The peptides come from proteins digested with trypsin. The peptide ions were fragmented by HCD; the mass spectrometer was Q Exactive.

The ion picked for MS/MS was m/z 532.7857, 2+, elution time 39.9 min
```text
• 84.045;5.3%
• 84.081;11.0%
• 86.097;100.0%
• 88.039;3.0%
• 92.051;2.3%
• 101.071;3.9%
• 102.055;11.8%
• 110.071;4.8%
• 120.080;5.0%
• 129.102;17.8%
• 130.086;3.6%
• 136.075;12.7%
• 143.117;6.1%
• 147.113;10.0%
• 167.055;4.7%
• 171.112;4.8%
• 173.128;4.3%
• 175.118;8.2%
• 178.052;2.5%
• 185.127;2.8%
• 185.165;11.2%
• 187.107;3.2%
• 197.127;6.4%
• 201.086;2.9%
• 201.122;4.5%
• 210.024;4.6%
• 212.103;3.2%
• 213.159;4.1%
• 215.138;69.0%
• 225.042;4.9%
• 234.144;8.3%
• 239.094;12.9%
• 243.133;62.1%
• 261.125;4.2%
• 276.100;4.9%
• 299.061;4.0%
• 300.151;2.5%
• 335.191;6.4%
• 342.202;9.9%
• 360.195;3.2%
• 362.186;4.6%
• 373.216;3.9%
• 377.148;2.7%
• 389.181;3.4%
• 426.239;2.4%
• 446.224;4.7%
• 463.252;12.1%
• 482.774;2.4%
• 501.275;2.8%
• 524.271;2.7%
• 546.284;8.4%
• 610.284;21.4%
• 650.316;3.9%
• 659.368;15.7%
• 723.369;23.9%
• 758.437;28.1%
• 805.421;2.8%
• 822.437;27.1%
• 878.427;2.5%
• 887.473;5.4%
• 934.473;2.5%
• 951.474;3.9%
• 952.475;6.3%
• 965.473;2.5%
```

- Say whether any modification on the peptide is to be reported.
  Modified: yes (oxidation on M5).

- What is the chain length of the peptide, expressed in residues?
  It contains 9 residues.

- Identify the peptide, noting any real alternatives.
  LEVIM[+15.9949]QTSK, probability 0.99

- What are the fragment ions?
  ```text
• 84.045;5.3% imm. E-H2O
• 84.081;11.0% imm. K-NH3
• 86.097;100.0% imm. L/I
• 88.039;3.0% n/a
• 92.051;2.3% n/a
• 101.071;3.9% imm. Q
• 102.055;11.8% imm. E
• 110.071;4.8% n/a
• 120.080;5.0% n/a
• 129.102;17.8% y1-H2O
• 130.086;3.6% y1-NH3
• 136.075;12.7% n/a
• 143.117;6.1% n/a
• 147.113;10.0% y1
• 167.055;4.7% n/a
• 171.112;4.8% n/a
• 173.128;4.3% n/a
• 175.118;8.2% n/a
• 178.052;2.5% n/a
• 185.127;2.8% n/a
• 185.165;11.2% int. VI-CO
• 187.107;3.2% n/a
• 197.127;6.4% n/a
• 201.086;2.9% n/a
• 201.122;4.5% n/a
• 210.024;4.6% n/a
• 212.103;3.2% n/a
• 213.159;4.1% int. VI
• 215.138;69.0% a2
• 225.042;4.9% n/a
• 234.144;8.3% y2
• 239.094;12.9% n/a
• 243.133;62.1% b2
• 261.125;4.2% int. IM[+15.9949]
• 276.100;4.9% int. M[+15.9949]Q
• 299.061;4.0% n/a
• 300.151;2.5% n/a
• 335.191;6.4% y3
• 342.202;9.9% b3
• 360.195;3.2% int. VIM[+15.9949]
• 362.186;4.6% y6++
• 373.216;3.9% n/a
• 377.148;2.7% int. M[+15.9949]QT
• 389.181;3.4% int. IM[+15.9949]Q
• 426.239;2.4% n/a
• 446.224;4.7% y4-NH3
• 463.252;12.1% y4
• 482.774;2.4% n/a
• 501.275;2.8% n/a
• 524.271;2.7% prec-NH3++
• 546.284;8.4% y5-CH4SO
• 610.284;21.4% y5
• 650.316;3.9% n/a
• 659.368;15.7% y6-CH4SO
• 723.369;23.9% y6
• 758.437;28.1% y7-CH4SO
• 805.421;2.8% n/a
• 822.437;27.1% y7
• 878.427;2.5% n/a
• 887.473;5.4% n/a
• 934.473;2.5% n/a
• 951.474;3.9% y8
• 952.475;6.3% n/a
• 965.473;2.5% n/a
```

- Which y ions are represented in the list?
  y1, y2, y3, y4, y5, y6, y7 and y8.